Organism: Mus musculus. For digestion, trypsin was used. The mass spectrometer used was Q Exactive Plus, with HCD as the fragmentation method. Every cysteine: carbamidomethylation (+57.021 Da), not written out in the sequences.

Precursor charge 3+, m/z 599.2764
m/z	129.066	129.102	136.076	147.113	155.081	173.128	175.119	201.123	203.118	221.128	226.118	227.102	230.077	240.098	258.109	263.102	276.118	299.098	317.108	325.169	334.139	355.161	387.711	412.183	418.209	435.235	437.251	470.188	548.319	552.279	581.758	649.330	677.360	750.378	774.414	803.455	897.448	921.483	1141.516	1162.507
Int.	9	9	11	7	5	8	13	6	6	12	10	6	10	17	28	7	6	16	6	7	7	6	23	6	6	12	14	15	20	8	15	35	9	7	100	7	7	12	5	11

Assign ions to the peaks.
- 649.330: y5
- 299.098: b3-H2O
- 470.188: int. PQED
- 437.251: y3
- 175.119: y1
- 136.076: imm Y
- 230.077: b2
- 552.279: y4
- 325.169: y5++
- 750.378: y6
- 897.448: y7
- 355.161: int. PQE
- 317.108: b3
- 412.183: b4-H2O
- 1141.516: y9

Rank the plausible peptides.
NDSIPQEDFTPDVYR
How sure: confident, 99%

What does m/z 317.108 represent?
That's b3 at m/z 317.108, in other words the first 3 residues (NDS), charge 1+.